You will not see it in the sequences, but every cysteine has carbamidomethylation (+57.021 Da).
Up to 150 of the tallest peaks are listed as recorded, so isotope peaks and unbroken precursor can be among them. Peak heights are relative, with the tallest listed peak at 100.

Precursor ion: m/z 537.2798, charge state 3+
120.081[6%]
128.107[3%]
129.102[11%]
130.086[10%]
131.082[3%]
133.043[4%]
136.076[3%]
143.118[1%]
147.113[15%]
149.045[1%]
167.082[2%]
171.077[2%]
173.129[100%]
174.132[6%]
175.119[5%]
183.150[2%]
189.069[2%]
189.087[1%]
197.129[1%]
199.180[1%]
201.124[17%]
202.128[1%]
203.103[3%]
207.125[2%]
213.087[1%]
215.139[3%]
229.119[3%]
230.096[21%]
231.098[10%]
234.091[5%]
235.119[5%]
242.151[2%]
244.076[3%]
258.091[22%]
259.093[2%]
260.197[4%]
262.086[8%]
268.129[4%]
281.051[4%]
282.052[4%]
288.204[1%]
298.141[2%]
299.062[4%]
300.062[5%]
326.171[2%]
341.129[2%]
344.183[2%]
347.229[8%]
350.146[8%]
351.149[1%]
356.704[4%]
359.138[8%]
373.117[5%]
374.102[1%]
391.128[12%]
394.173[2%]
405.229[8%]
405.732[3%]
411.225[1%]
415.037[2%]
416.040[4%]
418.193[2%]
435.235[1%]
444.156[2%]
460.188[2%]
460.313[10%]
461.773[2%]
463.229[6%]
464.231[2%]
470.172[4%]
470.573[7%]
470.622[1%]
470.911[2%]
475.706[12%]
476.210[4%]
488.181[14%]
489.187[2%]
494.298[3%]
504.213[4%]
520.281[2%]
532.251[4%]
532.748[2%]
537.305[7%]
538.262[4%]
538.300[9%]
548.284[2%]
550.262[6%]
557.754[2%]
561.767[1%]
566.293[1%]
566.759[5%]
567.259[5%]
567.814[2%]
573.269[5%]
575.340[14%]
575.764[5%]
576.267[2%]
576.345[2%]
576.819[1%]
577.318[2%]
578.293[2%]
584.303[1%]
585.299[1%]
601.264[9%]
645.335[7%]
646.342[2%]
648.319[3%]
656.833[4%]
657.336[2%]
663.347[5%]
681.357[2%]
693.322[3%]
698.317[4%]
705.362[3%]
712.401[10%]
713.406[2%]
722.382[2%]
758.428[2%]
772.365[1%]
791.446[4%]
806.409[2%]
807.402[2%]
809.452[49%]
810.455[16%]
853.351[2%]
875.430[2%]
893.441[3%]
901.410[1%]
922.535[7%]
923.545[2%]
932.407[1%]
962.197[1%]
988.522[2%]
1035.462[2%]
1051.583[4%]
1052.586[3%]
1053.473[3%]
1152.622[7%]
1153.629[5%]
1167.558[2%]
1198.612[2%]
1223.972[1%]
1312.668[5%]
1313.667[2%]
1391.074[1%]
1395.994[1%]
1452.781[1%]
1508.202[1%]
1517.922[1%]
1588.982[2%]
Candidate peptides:
#1 SLPCTELPHDLSLK	0.99
Monoisotopic mass: 1608.8181 Da; Error: -0.4 ppm; Share of listed intensity explained: 73%; Bonds covered: 12 of 13; Source protein: Reticulon-4 (RTN4, Q9NQC3); Neutral mass: 1608.818 Da; Order not shown by the fragments: S1-L2
Ions assigned: y1 at 147.113, y2 at 260.197, y3 at 347.229, y4 at 460.313, y5 at 575.340, y6 at 712.401, y6++ at 356.704, y7 at 809.452, y7++ at 405.229, y8 at 922.535, y8++ at 461.773, y9 at 1051.583, y10 at 1152.622, y10++ at 576.819, y11 at 1312.668, y11++ at 656.833, y12++ at 705.362, y12+++ at 470.573, b2 at 201.124, b10++ at 575.764, y1-H2O at 129.102, y1-NH3 at 130.086, y7-H2O at 791.446, y10-H2O++ at 567.814, y11-NH3++ at 648.319, b10-H2O++ at 566.759, a2 at 173.129, int. TE-CO at 203.103, int. PH-CO at 207.125, int. TE-H2O at 213.087, int. DL at 229.119, int. PC-CO at 230.096, int. TE at 231.098, int. CT-CO at 234.091, int. PH at 235.119, int. CT-H2O at 244.076, int. PC at 258.091, int. CT at 262.086, int. TEL-H2O at 326.171, int. PCT-H2O at 341.129, int. TEL at 344.183, int. PHD at 350.146, int. PCT at 359.138, int. CTE-H2O at 373.117, int. CTE at 391.128, int. LPHD at 463.229, int. PCTE at 488.181, int. CTEL at 504.213, int. PHDLS at 550.262, int. PCTEL at 601.264, int. PHDLSL at 663.347, int. PCTELP at 698.317, Imm-C(cam) at 133.043, a2 M+1 at 174.132, b2 M+1 at 202.128, int. PC M+1 at 259.093, int. PHD M+1 at 351.149, y7++ M+1 at 405.732, int. LPHD M+1 at 464.231, y12+++ M+1 at 470.911, int. PCTE M+1 at 489.187, b10-H2O++ M+1 at 567.259, b10++ M+1 at 576.267, y5 M+1 at 576.345, y10++ M+1 at 577.318, y11++ M+1 at 657.336, y6 M+1 at 713.406, y7 M+1 at 810.455, y8 M+1 at 923.545, y9 M+1 at 1052.586, y10 M+1 at 1153.629, y11 M+1 at 1313.667

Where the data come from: The sample material stems from Homo sapiens. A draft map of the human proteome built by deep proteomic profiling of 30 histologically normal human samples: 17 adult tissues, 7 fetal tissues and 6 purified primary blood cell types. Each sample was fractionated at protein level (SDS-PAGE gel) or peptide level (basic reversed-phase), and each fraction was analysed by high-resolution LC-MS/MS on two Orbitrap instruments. Fragmented by HCD.